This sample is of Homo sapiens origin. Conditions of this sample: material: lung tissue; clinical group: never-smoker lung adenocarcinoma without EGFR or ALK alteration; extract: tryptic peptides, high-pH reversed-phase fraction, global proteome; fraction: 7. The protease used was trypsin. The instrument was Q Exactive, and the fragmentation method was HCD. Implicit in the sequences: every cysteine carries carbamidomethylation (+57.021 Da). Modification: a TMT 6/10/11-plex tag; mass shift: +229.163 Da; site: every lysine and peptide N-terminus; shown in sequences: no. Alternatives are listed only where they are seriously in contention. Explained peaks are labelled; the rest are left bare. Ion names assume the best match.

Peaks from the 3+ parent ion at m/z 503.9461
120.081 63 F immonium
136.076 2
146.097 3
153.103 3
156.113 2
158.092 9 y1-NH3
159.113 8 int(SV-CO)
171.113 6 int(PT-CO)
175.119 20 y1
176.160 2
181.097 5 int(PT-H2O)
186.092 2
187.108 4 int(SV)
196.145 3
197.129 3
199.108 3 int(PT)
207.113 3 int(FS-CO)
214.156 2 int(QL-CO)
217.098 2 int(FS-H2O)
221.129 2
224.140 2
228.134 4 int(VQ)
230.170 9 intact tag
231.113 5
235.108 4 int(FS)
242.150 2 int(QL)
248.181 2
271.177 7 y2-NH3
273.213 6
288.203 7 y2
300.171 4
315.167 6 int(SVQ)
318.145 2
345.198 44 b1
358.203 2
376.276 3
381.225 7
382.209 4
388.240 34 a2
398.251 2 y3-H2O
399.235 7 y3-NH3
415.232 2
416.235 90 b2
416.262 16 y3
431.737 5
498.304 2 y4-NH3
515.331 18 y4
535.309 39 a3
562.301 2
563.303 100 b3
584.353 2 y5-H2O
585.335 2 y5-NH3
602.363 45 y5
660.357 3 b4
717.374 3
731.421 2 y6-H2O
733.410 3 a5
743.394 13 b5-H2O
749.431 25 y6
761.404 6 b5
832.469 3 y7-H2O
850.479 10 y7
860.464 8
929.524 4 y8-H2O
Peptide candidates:
- DAFPTFSVQLR, probability 99%
Modified residues: only the fixed ones; Formula: C67[13C]4H109N16[15N]O19; Precursor mass error: -1.7 ppm; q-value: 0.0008; Protein match: Mucin-6 (MUC6, Q6W4X9); Location: 77-87; Organism: Homo sapiens; Observed mass: 1508.816 Da